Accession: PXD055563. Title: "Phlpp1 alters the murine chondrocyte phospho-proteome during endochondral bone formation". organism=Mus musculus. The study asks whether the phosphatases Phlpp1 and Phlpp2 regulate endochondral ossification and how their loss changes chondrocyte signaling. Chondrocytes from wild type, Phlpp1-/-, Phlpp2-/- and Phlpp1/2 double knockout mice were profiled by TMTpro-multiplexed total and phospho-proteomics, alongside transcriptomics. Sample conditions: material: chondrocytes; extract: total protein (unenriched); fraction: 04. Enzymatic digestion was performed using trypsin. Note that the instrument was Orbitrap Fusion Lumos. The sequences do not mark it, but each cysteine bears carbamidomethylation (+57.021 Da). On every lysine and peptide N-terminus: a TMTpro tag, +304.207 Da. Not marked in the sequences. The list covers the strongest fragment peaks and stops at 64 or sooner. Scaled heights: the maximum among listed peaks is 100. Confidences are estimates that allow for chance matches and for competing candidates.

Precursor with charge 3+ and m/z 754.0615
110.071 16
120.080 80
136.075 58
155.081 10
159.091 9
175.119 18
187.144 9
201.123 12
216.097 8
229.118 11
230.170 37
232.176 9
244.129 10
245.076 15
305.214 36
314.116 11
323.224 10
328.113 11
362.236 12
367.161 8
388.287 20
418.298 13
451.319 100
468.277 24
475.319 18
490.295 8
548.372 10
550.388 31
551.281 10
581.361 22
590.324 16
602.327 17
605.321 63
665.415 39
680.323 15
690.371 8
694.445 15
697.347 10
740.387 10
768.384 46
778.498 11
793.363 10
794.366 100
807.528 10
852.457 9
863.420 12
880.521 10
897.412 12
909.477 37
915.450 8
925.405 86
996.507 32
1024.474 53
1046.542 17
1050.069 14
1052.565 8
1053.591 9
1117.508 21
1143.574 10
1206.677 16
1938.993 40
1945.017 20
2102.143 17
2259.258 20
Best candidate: MDENMVIDETLDVK
Probability: 99%
Formula: C84[13C]14H164N18[15N]4O33S2; Theoretical neutral mass: 2259.1624 Da; Intensity explained: 34%; Bonds covered: 9 of 13; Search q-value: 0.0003; Precursor neutral mass: 2259.163 Da
Fragment annotation: tag ion (305.214), y1 (451.319), y2 (550.388), b2 (551.281), y3 (665.415), b3 (680.323), y4 (778.498), b4 (794.366), a5 (897.412), b5 (925.405), b6 (1024.474)
Probably mixed in: YLLLMDLQDRNEK/3 at m/z 753.76, with b2 (581.361), b3 (694.445), b4 (807.528), b6 (1053.591), y7 (1206.677)